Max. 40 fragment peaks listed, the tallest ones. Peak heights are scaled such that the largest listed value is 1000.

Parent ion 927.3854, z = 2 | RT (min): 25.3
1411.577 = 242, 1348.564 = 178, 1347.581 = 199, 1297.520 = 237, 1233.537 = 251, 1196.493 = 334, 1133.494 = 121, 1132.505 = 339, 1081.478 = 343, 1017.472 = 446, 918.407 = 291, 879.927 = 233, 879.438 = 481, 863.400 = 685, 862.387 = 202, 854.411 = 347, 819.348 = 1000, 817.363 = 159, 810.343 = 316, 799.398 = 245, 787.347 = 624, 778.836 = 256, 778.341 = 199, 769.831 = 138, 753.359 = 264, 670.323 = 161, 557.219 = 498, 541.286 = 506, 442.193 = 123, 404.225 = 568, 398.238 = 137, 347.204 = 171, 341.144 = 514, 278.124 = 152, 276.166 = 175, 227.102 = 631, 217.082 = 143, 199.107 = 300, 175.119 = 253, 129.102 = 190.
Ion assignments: 175.119 -> y(1); 276.166 -> y(2); 347.204 -> y(3); 404.225 -> y(4); 541.286 -> y(5); 670.323 -> y(6); 817.363 -> y(7); 918.407 -> y(8); 1081.478 -> y(9); 1196.493 -> y(10); 1411.577 -> y(12); 819.348 -> y(14)^2; 217.082 -> b(2); 557.219 -> b(5); 753.359 -> y(7)-CH4SO; 854.411 -> y(8)-CH4SO; 1017.472 -> y(9)-CH4SO; 1132.505 -> y(10)-CH4SO; 787.347 -> y(14)-CH4SO^2; 810.343 -> y(14)-H2O^2; 199.107 -> int(PE-CO); 227.102 -> int(PE); 341.144 -> int(PEN); 442.193 -> int(PENT)
Match: TDPENTDYTM(ox)EHGATR
Confidence: 99%
Could also be: none in contention
Error: +1.6 ppm
Bonds covered: 13 of 15
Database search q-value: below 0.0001
Protein match: Splicing factor YJU2 (YJU2, Q9BW85)
Residues: 91-106
Protein's organism: Homo sapiens
Order taken from the database: T1-D2, P3-E4

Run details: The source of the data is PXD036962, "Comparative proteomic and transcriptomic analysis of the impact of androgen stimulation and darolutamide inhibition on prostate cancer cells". The sample was prepared from Homo sapiens. Sample conditions: strain: VCaP; material: prostate cancer cell line. Protease: trypsin. Instrument: Q Exactive Plus, HCD.